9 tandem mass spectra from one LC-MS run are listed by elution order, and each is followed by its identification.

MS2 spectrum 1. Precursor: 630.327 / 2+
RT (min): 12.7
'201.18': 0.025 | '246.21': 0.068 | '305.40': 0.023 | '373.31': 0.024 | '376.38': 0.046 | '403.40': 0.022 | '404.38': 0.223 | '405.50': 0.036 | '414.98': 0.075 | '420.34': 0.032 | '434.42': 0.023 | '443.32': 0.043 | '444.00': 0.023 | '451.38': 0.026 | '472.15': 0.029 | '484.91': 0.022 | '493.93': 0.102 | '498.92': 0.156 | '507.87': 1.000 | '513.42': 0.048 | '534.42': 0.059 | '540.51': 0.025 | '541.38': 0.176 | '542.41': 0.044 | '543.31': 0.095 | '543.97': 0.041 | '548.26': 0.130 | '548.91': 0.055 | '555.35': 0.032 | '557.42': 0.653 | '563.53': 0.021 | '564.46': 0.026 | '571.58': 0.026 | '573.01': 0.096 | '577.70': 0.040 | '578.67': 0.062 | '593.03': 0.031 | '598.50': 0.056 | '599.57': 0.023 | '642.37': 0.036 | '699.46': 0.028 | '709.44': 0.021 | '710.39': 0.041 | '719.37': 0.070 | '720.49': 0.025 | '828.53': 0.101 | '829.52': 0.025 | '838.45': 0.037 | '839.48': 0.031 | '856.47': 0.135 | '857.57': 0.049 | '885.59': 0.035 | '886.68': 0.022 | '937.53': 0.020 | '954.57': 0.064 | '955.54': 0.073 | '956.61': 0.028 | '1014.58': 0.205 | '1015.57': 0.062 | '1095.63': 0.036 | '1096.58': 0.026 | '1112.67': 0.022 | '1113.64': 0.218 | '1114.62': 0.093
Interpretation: [iTRAQ8plex]-VHTGEGEVQ - 0.99
PTMs: an iTRAQ 8-plex tag on the N-terminus; Elemental formula: C46[13C]7H86N15[15N]O19; Protein: Zinc finger and SCAN domain containing 21 (Zscan21, Q6AXN8)
Identified fragments: y2 at 246.21, a1 at 376.38, b1 at 404.38, b1+i at 405.50, b7-H2O²⁺ at 498.92, b7²⁺ at 507.87, a2 at 513.42, b2 at 541.38, b2+i at 542.41, y5-H2O at 543.31, b8²⁺ at 557.42, b3 at 642.37, b4 at 699.46, y7 at 719.37, y7+i at 720.49, b5 at 828.53, b5+i at 829.52, y8-H2O at 838.45, y8 at 856.47, b6 at 885.59, b6+i at 886.68, b7 at 1014.58, b7+i at 1015.57, b8-H2O at 1095.63, b8-H2O+i at 1096.58, b8 at 1113.64, b8+i at 1114.62

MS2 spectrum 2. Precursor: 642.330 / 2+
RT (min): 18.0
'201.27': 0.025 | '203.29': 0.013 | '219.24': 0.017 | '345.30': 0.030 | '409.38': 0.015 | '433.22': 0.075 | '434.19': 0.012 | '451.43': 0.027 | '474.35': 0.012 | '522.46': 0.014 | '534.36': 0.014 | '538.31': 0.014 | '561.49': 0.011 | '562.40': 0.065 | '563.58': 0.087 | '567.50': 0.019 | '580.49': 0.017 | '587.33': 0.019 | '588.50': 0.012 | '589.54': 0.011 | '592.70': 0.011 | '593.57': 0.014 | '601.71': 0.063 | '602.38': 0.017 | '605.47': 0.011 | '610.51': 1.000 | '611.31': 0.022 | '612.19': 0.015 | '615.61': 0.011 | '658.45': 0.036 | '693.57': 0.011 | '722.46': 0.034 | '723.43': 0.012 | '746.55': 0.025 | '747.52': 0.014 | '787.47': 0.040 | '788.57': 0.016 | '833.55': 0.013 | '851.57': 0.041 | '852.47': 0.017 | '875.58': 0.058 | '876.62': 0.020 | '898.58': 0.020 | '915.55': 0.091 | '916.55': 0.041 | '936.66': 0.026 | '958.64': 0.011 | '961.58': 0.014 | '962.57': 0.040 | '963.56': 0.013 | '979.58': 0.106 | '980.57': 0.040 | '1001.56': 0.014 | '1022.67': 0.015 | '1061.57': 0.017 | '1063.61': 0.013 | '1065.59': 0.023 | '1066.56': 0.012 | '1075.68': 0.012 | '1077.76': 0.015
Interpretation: [iTRAQ8plex]-QEALEM[Oxidation]SR - 0.90
PTMs: an iTRAQ 8-plex tag on the N-terminus and oxidation on M6; Elemental formula: C45[13C]7H90N15[15N]O19S
Identified fragments: b1 at 433.22, b1+i at 434.19, b2 at 562.40, y6 at 722.46, y6+i at 723.43, b4 at 746.55, b4+i at 747.52, y7 at 851.57, y7+i at 852.47, b5 at 875.58, b5+i at 876.62

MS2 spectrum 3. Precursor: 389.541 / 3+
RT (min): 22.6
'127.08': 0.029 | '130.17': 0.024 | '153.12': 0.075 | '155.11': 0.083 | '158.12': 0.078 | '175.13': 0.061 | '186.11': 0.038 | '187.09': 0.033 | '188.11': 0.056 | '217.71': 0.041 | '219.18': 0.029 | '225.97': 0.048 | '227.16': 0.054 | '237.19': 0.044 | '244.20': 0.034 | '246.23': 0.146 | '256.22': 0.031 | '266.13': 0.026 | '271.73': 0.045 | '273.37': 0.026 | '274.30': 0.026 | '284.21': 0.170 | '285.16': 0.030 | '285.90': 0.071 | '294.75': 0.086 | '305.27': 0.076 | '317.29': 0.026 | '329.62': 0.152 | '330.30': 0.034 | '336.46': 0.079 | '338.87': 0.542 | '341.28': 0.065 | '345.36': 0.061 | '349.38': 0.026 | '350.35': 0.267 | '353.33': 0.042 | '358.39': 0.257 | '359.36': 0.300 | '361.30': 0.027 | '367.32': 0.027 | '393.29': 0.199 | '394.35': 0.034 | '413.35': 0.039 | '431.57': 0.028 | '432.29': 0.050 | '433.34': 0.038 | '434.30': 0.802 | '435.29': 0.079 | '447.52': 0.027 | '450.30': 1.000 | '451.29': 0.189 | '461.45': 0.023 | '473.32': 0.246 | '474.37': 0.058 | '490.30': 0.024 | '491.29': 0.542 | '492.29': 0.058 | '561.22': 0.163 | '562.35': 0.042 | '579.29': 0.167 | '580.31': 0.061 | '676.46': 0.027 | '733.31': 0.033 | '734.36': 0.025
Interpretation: [iTRAQ8plex]-EGPEGFAR - 0.99
PTMs: an iTRAQ 8-plex tag on the N-terminus; Elemental formula: C44[13C]7H79N14[15N]O16; Protein: Pyruvate carboxylase, mitochondrial (Pc, P52873)
Identified fragments: y1-NH3 at 158.12, y1 at 175.13, y2 at 246.23, b3²⁺ at 294.75, y6-H2O²⁺ at 329.62, y6²⁺ at 338.87, b4-H2O²⁺ at 350.35, y7-H2O²⁺ at 358.39, b4²⁺ at 359.36, y7²⁺ at 367.32, y3 at 393.29, y3+i at 394.35, b1 at 434.30, b1+i at 435.29, y4 at 450.30, y4+i at 451.29, b2-H2O at 473.32, b2-H2O+i at 474.37, b2 at 491.29, b2+i at 492.29, y5 at 579.29, y5+i at 580.31, y6 at 676.46, y7 at 733.31

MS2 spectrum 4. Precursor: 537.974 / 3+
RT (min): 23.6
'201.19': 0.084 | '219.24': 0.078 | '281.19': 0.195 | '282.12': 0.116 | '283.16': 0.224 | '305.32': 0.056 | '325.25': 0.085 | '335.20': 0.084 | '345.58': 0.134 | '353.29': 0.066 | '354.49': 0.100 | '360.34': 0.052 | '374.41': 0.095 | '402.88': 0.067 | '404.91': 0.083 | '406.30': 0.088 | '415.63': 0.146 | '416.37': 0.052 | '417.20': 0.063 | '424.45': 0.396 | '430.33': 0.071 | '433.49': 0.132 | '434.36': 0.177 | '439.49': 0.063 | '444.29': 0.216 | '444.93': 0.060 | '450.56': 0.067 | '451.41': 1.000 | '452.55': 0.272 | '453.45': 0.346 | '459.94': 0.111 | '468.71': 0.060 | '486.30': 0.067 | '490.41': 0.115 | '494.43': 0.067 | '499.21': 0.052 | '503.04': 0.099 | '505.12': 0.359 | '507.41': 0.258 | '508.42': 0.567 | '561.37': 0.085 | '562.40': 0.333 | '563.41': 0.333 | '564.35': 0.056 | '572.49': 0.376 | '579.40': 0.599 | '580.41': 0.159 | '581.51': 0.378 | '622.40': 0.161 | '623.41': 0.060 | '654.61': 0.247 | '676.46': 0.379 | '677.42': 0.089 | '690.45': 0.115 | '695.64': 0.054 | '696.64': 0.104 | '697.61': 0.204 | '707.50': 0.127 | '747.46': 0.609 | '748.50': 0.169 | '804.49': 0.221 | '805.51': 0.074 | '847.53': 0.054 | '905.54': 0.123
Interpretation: [iTRAQ8plex]-EELAGTQQK[iTRAQ8plex] - 0.99
PTMs: an iTRAQ 8-plex tag on the N-terminus and an iTRAQ 8-plex tag on K9; Elemental formula: C55[13C]14H118N18[15N]2O23
Identified fragments: y3²⁺ at 354.49, b4²⁺ at 374.41, b5²⁺ at 402.88, y4²⁺ at 404.91, a1 at 406.30, y5²⁺ at 433.49, b1 at 434.36, b6-H2O²⁺ at 444.29, y1 at 451.41, y1+i at 452.55, b6²⁺ at 453.45, y6-H2O²⁺ at 459.94, y6²⁺ at 468.71, b7-H2O²⁺ at 508.42, y2-NH3 at 562.40, b2 at 563.41, b2+i at 564.35, b8-H2O²⁺ at 572.49, y2 at 579.40, y2+i at 580.41, b8²⁺ at 581.51, b3 at 676.46, b3+i at 677.42, y3-NH3 at 690.45, y3 at 707.50, b4 at 747.46, b4+i at 748.50, b5 at 804.49, b5+i at 805.51, y5-H2O at 847.53, b6 at 905.54

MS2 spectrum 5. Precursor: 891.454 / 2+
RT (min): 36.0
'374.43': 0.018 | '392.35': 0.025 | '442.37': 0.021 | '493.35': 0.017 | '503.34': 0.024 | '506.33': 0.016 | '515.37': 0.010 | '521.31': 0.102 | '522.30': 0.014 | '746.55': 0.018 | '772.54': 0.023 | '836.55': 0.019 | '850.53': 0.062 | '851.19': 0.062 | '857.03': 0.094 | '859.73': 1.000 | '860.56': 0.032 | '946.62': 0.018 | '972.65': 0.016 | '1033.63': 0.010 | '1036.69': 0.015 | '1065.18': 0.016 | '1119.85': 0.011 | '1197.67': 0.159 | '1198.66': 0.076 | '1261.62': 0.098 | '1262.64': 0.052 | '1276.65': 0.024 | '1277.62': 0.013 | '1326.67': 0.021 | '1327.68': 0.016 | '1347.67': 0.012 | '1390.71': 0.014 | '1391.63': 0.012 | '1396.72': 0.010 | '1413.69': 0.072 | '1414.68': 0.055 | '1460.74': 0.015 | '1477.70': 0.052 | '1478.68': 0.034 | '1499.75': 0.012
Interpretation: [iTRAQ8plex]-SEPQSLSNEALM[Oxidation]R - 0.90
PTMs: an iTRAQ 8-plex tag on the N-terminus and oxidation on M12; Elemental formula: C66[13C]7H124N21[15N]O27S
Identified fragments: b1 at 392.35, b2-H2O at 503.34, y4 at 506.33, b2 at 521.31, b2+i at 522.30, b6 at 946.62, b7 at 1033.63, y11 at 1261.62, y11+i at 1262.64, b9 at 1276.65, b9+i at 1277.62

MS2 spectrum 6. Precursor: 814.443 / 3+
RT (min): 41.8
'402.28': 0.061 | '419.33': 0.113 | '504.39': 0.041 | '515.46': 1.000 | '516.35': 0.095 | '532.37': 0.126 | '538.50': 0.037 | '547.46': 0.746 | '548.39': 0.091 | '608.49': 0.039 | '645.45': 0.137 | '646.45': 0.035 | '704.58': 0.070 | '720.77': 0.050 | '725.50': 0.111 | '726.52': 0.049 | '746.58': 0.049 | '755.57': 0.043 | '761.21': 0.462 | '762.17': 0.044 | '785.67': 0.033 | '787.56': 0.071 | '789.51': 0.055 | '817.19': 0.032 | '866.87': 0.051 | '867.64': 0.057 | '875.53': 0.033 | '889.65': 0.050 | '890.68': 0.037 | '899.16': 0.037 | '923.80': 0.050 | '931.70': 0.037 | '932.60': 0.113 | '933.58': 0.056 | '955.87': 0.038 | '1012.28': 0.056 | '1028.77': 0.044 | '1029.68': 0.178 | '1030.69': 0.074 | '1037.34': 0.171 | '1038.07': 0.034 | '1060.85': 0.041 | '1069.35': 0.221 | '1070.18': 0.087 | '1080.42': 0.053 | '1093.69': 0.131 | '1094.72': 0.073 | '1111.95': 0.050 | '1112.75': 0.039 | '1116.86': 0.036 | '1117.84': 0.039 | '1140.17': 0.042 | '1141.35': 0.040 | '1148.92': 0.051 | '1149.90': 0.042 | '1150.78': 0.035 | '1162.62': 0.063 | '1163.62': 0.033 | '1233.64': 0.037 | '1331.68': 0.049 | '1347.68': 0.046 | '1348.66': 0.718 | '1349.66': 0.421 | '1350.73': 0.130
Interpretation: [iTRAQ8plex]-NLLTGETEADPEM[Oxidation]IK[iTRAQ8plex]R - 0.99
PTMs: an iTRAQ 8-plex tag on the N-terminus, oxidation on M13 and an iTRAQ 8-plex tag on K15; Elemental formula: C90[13C]14H177N27[15N]2O35S; Protein: CLPTM1 regulator of GABA type A receptor forward trafficking (Clptm1, A0ABK0M049)
Identified fragments: b1 at 419.33, a2 at 504.39, b2 at 532.37, b3 at 645.45, b3+i at 646.45, y10²⁺ at 755.57, y4 at 867.64, y13²⁺ at 899.16, b6 at 932.60, b6+i at 933.58, y15²⁺ at 1012.28, y6 at 1093.69, y6+i at 1094.72, b8 at 1162.62, b8+i at 1163.62, b9 at 1233.64, b10-NH3 at 1331.68, b10 at 1348.66, b10+i at 1349.66

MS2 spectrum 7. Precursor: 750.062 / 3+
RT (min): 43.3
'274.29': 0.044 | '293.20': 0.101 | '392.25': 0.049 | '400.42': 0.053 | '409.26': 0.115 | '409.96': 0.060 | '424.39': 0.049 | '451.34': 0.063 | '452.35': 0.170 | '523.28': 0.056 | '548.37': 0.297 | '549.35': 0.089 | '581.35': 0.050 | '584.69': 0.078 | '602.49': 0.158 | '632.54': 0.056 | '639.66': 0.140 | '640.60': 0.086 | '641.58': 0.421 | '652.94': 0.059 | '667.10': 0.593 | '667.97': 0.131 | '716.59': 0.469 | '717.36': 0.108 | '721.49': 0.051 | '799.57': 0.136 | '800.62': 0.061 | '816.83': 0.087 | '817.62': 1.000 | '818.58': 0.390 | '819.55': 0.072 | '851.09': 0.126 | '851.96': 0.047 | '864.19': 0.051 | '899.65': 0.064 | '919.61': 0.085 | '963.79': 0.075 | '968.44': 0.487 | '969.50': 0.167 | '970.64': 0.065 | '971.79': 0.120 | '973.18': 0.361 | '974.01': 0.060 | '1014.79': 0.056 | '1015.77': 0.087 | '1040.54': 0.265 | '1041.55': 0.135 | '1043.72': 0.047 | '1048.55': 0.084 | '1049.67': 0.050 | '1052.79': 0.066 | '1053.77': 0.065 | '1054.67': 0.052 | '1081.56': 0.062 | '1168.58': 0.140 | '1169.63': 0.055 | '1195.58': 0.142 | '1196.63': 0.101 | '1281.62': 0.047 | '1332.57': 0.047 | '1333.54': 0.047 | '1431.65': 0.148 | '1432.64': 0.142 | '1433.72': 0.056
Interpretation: [iTRAQ8plex]-GM[Oxidation]YDGPVYEVPATPK[iTRAQ8plex] - 0.90
PTMs: an iTRAQ 8-plex tag on the N-terminus, oxidation on M2 and an iTRAQ 8-plex tag on K15; Elemental formula: C88[13C]14H158N22[15N]2O30S; Protein: Dihydropyrimidinase-related protein 1 (Crmp1, Q62950)
Identified fragments: y5²⁺ at 409.26, y1 at 451.34, y7²⁺ at 523.28, y2 at 548.37, y2+i at 549.35, b8²⁺ at 602.49, b9²⁺ at 667.10, b10²⁺ at 716.59, y5-H2O at 799.57, y5-H2O+i at 800.62, y5 at 817.62, y5+i at 818.58, b13²⁺ at 851.09, b7 at 1040.54, b7+i at 1041.55, b9 at 1332.57, b9+i at 1333.54, b10 at 1431.65, b10+i at 1432.64

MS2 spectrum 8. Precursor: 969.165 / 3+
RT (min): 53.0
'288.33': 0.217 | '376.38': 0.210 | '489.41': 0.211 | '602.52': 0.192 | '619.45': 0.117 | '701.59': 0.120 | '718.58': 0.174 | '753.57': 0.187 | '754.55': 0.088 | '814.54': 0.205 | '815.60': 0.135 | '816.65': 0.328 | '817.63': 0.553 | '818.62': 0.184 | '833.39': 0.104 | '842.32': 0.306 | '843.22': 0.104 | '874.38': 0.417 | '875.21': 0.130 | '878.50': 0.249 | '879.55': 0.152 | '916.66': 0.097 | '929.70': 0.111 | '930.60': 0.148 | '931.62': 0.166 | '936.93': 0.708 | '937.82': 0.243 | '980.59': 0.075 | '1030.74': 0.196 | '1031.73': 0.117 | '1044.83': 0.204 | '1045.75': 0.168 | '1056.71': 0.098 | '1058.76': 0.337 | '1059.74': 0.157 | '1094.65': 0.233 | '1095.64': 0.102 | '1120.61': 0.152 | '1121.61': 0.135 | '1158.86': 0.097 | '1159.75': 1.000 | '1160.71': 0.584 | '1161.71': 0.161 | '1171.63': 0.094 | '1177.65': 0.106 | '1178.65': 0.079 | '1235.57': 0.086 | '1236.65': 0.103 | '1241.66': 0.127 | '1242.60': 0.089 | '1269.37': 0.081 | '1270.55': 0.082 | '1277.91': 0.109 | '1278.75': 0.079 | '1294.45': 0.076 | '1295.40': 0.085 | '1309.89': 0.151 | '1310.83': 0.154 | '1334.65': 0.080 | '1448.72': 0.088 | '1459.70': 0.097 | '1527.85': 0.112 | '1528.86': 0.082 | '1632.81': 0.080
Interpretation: [iTRAQ8plex]-SVQVVNLDPAAEHFNYPVM[Oxidation]ADIR - 0.99
PTMs: an iTRAQ 8-plex tag on the N-terminus and oxidation on M19; Elemental formula: C122[13C]7H201N34[15N]O39S
Identified fragments: y2 at 288.33, b3-NH3 at 602.52, b3 at 619.45, b4-NH3 at 701.59, b4 at 718.58, y14-H2O²⁺ at 816.65, b5 or y7 at 817.63, y15²⁺ at 874.38, b6 or y16²⁺ at 931.62, y8 at 980.59, b7 at 1044.83, b7+i at 1045.75, y9 at 1094.65, y9+i at 1095.64, b8 at 1159.75, b8+i at 1160.71, y10 at 1241.66, y10+i at 1242.60, b21²⁺ or b10-H2O at 1309.89, b10-NH3 at 1310.83, b12 at 1527.85, b12+i at 1528.86, y14-NH3 at 1632.81

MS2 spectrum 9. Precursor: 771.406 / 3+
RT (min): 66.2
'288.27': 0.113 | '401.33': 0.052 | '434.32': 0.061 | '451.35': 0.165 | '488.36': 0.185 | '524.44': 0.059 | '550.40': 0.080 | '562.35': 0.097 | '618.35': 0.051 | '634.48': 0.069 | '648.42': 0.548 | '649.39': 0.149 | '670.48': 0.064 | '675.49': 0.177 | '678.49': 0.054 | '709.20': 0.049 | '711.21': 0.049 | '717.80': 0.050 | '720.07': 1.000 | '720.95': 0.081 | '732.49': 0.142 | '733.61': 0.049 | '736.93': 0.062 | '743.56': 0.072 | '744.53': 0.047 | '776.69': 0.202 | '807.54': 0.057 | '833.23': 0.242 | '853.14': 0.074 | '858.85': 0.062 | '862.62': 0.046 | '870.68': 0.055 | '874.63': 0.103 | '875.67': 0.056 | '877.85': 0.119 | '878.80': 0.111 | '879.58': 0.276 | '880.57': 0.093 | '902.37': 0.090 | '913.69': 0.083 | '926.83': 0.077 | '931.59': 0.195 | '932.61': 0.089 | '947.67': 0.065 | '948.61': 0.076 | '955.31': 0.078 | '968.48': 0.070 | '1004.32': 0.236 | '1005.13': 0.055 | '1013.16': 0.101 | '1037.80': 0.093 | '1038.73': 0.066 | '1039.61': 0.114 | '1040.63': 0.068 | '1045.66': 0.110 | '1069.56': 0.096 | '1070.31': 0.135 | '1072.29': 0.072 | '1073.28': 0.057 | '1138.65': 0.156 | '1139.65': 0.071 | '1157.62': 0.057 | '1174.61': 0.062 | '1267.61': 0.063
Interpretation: [iTRAQ8plex]-EQLGFC[Carbamidomethyl]VENGIIC[Carbamidomethyl]SLLR - 0.99
PTMs: an iTRAQ 8-plex tag on the N-terminus, carbamidomethylation on C6 and carbamidomethylation on C13; Elemental formula: C93[13C]7H166N27[15N]O30S2; Protein: Amyloid-beta A4 precursor protein-binding family A member 3 (Apba3, O70248)
Identified fragments: y2 at 288.27, y3 at 401.33, b1 at 434.32, y4 at 488.36, b2 at 562.35, b8²⁺ at 634.48, y5 at 648.42, y5+i at 649.39, b3 at 675.49, b10²⁺ at 720.07, b4 at 732.49, b4+i at 733.61, y6-H2O at 743.56, b11²⁺ at 776.69, b12²⁺ at 833.23, b5-NH3 at 862.62, y7 at 874.63, y7+i at 875.67, b5 at 879.58, b5+i at 880.57, y8 at 931.59, y8+i at 932.61, b14-H2O²⁺ at 947.67, b15-H2O²⁺ at 1004.32, b15²⁺ at 1013.16, b6 at 1039.61, b6+i at 1040.63, y9 at 1045.66, b16²⁺ at 1069.56, b7 at 1138.65, b7+i at 1139.65, y10-NH3 at 1157.62, y10 at 1174.61, b8 at 1267.61

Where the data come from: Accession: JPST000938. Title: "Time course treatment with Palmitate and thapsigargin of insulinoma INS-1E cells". Origin (species): Rattus rattus. Experimental condition: material: INS-1E insulinoma cells; strain: INS-1E. Protease used: trypsin. Data were collected with CID fragmentation on LTQ Orbitrap Velos. Fragment m/z values are accurate only to about 0.5.